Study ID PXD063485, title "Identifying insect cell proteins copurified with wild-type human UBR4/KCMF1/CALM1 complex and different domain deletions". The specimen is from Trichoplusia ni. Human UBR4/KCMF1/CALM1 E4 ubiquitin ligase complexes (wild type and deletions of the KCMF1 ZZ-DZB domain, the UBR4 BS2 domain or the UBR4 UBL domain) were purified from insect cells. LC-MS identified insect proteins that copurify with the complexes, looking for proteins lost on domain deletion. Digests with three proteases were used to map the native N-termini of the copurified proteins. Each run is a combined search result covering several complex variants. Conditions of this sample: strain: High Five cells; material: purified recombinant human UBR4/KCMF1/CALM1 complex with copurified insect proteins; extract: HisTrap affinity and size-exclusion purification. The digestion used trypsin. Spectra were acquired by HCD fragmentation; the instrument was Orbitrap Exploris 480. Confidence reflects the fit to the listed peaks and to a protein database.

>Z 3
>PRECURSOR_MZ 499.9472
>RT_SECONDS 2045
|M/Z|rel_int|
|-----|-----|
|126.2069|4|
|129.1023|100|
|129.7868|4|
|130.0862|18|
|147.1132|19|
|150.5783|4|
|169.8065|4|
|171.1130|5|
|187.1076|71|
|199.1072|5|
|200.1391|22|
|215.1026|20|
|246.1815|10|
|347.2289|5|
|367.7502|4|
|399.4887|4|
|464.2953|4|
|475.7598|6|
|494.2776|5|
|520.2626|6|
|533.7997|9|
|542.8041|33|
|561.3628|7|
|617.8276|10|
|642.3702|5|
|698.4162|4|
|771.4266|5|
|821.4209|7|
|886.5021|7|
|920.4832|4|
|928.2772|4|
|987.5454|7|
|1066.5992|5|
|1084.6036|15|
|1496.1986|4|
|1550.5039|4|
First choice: DVAKPTTSHTLTVK
Probability correct: 99%
Modified residues: none | Molecular formula: C65H112N18O22 | Intensity explained: 85% | Bond coverage: 9 of 13 | Source protein: Midasin (LOC113494871, A0A7E5VLK3) | Location: 2404-2417 | Protein's organism: Trichoplusia ni | Precursor neutral mass: 1496.820 Da
Fragment assignments: {"129.1023": "y1-H2O", "130.0862": "y1-NH3", "147.1132": "y1", "171.1130": "internal-VA", "187.1076": "a2", "199.1072": "b4-NH3^2", "200.1391": "internal-AK", "215.1026": "b2", "246.1815": "y2", "347.2289": "y3", "494.2776": "y9^2", "533.7997": "y10-H2O^2", "542.8041": "y10^2", "561.3628": "y5", "617.8276": "b12-H2O^2", "642.3702": "y12^2", "698.4162": "y6", "886.5021": "y8", "987.5454": "y9", "1066.5992": "y10-H2O", "1084.6036": "y10"}